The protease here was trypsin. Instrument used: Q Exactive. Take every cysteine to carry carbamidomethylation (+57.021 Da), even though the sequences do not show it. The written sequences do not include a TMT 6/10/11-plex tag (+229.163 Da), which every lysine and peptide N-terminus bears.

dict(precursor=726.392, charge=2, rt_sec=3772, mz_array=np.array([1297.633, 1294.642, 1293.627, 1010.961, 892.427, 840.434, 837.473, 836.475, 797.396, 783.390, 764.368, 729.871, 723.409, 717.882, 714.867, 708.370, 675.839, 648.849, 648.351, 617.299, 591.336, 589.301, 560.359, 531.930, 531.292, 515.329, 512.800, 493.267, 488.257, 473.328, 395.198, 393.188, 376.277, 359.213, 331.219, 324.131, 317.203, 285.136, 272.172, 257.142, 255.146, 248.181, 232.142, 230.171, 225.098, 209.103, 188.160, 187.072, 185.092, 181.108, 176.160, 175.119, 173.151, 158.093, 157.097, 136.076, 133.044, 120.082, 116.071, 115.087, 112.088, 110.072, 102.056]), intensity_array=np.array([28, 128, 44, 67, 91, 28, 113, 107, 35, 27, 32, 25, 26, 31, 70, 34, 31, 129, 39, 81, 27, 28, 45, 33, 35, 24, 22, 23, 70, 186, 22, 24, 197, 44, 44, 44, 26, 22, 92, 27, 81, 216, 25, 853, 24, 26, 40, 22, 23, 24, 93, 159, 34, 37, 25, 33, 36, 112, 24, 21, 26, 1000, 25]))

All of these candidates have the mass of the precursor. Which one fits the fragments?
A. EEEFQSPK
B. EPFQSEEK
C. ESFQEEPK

Candidate A: EEEFQSPK.

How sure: near certain, 99%
Peak assignments:
376.277  y1
473.328  y2
560.359  y3
359.213  b1
488.257  b2
617.299  b3
764.368  b4
892.427  b5
331.219  a1
589.301  a3
717.882  parent-NH3++
102.056  E immonium
120.082  F immonium
230.171  whole tag